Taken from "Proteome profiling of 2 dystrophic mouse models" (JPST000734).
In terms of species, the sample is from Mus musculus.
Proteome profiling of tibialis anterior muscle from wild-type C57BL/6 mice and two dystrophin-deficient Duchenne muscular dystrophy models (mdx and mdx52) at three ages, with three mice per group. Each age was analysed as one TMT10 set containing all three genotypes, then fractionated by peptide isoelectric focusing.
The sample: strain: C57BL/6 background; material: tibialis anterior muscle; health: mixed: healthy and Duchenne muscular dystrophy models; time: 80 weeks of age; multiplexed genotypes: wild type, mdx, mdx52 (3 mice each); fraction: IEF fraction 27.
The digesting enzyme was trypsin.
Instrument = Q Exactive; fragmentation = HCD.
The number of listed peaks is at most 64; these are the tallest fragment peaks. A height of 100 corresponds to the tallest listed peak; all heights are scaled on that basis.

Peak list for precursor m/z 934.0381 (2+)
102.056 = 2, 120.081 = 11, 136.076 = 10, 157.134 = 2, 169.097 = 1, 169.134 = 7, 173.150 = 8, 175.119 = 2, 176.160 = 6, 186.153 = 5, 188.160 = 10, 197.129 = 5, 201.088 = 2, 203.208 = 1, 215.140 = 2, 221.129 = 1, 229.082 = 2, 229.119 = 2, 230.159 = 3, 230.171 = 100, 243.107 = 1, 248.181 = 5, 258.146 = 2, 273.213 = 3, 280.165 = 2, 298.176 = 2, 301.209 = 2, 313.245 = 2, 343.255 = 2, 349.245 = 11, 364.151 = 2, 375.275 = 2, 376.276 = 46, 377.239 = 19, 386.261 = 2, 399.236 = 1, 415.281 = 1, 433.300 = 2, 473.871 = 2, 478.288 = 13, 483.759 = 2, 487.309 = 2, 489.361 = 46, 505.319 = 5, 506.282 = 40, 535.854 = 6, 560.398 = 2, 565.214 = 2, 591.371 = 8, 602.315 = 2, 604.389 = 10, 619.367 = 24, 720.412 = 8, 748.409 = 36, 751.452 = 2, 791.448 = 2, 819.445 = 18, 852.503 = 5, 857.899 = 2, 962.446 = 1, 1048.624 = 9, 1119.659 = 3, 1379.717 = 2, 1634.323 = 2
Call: (tmt)-FELEAPVTFDLK(tmt) [near certain, 99%]
Modified residues: a TMT 6/10/11-plex tag on the N-terminus and a TMT 6/10/11-plex tag on K12 | Molecular formula: C83[13C]8H141N15[15N]2O24 | Intensity explained: 80% | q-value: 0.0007 | Source protein: Isoform 3 of Titin (Ttn, A2ASS6-3) | Position in protein: 4512-4523 | Observed mass: 1866.062 Da
Peak identities:
- imm(E), 102.056
- imm(F), 120.081
- int. AP, 169.097
- int. PV-28, 169.134
- int. PV, 197.129
- int. EA, 201.088
- int. DL, 229.119
- intact tag, 230.171
- int. PVT-18, 280.165
- int. PVT, 298.176
- a1, 349.245
- int. TFD, 364.151
- y1, 376.276
- b1, 377.239
- a2, 478.288
- y2, 489.361
- b2, 506.282
- a3, 591.371
- y3, 604.389
- b3, 619.367
- a4, 720.412
- b4, 748.409
- y4, 751.452
- a5, 791.448
- b5, 819.445
- y5, 852.503
- y7, 1048.624
- y8, 1119.659